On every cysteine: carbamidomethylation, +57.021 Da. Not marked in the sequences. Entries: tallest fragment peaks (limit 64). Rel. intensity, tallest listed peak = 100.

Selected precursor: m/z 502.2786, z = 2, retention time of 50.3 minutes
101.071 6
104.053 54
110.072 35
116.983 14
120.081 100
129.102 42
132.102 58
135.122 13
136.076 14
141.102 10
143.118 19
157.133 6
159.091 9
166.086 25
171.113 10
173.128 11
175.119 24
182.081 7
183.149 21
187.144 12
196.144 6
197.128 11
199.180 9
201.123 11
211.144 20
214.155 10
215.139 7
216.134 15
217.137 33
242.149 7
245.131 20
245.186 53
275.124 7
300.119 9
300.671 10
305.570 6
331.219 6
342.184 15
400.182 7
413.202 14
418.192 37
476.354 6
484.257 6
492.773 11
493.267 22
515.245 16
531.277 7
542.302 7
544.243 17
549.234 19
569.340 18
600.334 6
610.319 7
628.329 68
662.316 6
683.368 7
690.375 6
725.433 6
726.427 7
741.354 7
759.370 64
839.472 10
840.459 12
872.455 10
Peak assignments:
628.329	b6
759.370	b7
132.102	y1
104.053	Imm-M
245.186	y2
418.192	b4
515.245	b5
342.184	PIM internal
216.134	b2
413.202	SDPI internal
872.455	b8
300.119	SDP internal
610.319	b6-H2O
741.354	b7-H2O
400.182	b4-H2O
600.334	a6
Candidates: {"SKSDPIMLL": 0.99}
Precursor error: +0.7 ppm | Matched intensity: 38% | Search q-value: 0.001 | Neutral mass: 1002.543 Da | Specificity: one end was not made by the enzyme | Stretches of unproven order: S1-K2, S3-D4

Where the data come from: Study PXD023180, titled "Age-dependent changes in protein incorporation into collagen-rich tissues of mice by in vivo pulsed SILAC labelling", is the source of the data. The biological source of the sample is Mus musculus. The sample: treatment: pulsed SILAC heavy lysine diet. Digestion: trypsin. Peptides were fragmented with HCD.